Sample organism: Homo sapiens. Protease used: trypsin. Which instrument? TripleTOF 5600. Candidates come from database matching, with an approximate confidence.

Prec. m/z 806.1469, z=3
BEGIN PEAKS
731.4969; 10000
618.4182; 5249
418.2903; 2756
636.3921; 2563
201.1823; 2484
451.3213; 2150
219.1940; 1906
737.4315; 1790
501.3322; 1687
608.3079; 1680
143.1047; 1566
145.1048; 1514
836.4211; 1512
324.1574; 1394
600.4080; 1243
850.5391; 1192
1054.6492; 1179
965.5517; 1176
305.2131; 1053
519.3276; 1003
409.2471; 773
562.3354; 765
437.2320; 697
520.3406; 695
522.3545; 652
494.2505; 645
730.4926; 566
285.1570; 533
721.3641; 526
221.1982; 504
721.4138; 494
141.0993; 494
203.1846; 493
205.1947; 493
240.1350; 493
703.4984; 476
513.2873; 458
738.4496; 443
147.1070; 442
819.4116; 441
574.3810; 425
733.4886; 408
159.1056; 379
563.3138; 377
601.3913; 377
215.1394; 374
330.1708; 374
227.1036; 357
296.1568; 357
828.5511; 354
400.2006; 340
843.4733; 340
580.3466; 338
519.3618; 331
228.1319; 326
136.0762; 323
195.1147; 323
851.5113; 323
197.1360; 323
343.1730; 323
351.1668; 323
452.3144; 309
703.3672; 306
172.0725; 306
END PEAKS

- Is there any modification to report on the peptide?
  Yes. To report: an iTRAQ 8-plex tag on the N-terminus and an iTRAQ 8-plex tag on K17.

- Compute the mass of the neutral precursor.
  The expression (m/z − 1.00728) × 3 evaluates to 2415.419 Da.

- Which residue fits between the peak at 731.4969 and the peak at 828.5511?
  The residue mass of proline (P) is 97.0528, which matches the gap of 97.0542.

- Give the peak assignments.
  y1 +K[iTRAQ8plex] 451.3213; y3 +GQ 636.3921; y4 +T 737.4315; y5 +L 850.5391; y6 +D 965.5517; y13 2+ 843.4733; b1 +[iTRAQ8plex]-L 418.2903; b3 +TV 618.4182; b4 +L 731.4969; b5 +P 828.5511; b7 +PE 1054.6492; b2-H2O 501.3322; b3-H2O 600.4080; a4 703.4984; int. GN 172.0725; int. PP 195.1147; int. LT 215.1394; int. PE 227.1036; int. LGN 285.1570; int. PPE 324.1574; int. PPELGN 608.3079; intact tag 305.2131

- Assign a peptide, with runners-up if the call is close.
  1) [iTRAQ8plex]-LTVLPPELGNLDLTGQK[iTRAQ8plex]	0.99

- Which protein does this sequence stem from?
  Ras suppressor protein 1 (RSU1, Q15404), residues 192 to 208.

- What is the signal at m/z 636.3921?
  What appears at m/z 636.3921 is y3, namely the last 3 residues (GQK), charge 1+.

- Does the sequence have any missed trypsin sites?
  Zero missed sites.

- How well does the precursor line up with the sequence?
  Since the calculated m/z is 806.1472, the error works out to -0.4 ppm.